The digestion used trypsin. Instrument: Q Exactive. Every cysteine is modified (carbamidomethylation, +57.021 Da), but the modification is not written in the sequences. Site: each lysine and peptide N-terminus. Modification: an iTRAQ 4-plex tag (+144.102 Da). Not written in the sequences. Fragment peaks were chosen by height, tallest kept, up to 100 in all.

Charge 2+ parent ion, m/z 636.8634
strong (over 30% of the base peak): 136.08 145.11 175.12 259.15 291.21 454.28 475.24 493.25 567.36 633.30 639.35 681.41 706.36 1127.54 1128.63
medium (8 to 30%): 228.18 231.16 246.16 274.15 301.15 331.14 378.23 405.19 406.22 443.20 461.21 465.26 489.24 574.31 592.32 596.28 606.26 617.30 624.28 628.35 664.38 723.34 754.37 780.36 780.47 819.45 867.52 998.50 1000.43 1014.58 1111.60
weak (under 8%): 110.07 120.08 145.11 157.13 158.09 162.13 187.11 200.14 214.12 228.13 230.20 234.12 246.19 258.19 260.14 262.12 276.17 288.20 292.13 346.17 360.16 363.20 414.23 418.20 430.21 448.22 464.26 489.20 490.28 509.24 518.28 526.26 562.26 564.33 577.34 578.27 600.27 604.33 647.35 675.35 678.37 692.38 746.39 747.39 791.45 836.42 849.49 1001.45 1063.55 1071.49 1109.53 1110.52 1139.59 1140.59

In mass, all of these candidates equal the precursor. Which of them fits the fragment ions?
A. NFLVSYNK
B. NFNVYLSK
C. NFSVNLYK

Option C. Count of matched b and y ions: 5 for A, 5 for B and 12 for C.

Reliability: 0.99
Annotation: 120.08 = Imm-F | 136.08 = Imm-Y | 145.11 = cleaved tag | 187.11 = internal SV | 200.14 = internal NL-CO | 214.12 = internal VN | 228.13 = internal NL | 231.16 = a1 | 259.15 = b1 | 291.21 = y1 | 301.15 = internal SVN | 378.23 = a2 | 406.22 = b2 | 414.23 = internal SVNL | 448.22 = internal FSVN | 454.28 = y2 | 465.26 = a3 | 475.24 = b3-H2O | 493.25 = b3 | 564.33 = a4 | 567.36 = y3 | 574.31 = b4-H2O | 592.32 = b4 | 628.35 = p-NH3++ | 664.38 = y4-NH3 | 678.37 = a5 | 681.41 = y4 | 706.36 = b5 | 780.47 = y5 | 791.45 = a6 | 819.45 = b6 | 849.49 = y6-H2O | 1014.58 = y7